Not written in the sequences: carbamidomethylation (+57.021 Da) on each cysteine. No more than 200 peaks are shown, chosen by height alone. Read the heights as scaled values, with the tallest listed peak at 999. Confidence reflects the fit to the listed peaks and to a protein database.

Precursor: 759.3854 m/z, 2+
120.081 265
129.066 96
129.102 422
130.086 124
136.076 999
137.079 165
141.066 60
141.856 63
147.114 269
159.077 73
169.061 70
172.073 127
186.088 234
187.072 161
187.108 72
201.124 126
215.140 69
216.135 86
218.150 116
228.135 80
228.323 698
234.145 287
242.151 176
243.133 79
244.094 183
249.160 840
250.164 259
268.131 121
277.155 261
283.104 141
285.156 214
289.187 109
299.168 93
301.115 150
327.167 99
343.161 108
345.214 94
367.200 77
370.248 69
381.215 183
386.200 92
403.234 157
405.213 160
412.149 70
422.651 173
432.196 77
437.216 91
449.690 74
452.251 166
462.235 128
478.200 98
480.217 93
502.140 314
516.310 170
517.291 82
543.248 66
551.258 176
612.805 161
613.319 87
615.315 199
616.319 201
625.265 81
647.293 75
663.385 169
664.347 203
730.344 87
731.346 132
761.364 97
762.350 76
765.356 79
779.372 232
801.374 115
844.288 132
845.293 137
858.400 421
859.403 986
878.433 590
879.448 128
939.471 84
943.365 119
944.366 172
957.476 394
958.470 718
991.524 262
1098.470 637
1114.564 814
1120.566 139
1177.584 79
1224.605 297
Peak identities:
120.081	F immonium
129.102	y1-H2O
130.086	y1-NH3
136.076	Y immonium
137.079	Y immonium iso1
147.114	y1
216.135	y2-H2O
228.135	internal VGA
234.145	y2
244.094	internal GAD
249.160	a2
250.164	a2 iso1
277.155	b2
285.156	internal QGV
343.161	internal VGAD
381.215	y3
405.213	b3
452.251	y4
462.235	b4
612.805	y12-NH3++
615.315	y5
730.344	y6
801.374	y7
858.400	y8
957.476	y9
Candidate: YLQGVVGADYAFSK
Chance of being right: 99%
PTMs: none; Molecular formula: C71H104N16O21; Calculated mass: 1516.7562 Da; Mass error: +0.0 ppm; Explained intensity: 36%; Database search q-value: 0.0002; Measured neutral mass: 1516.756 Da; Stretches of unproven order: Y1-L2

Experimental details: The sample was sourced from Kingella kingae PYKK081. Digestion of the proteins employed trypsin. The spectra were recorded on Orbitrap Exploris 480.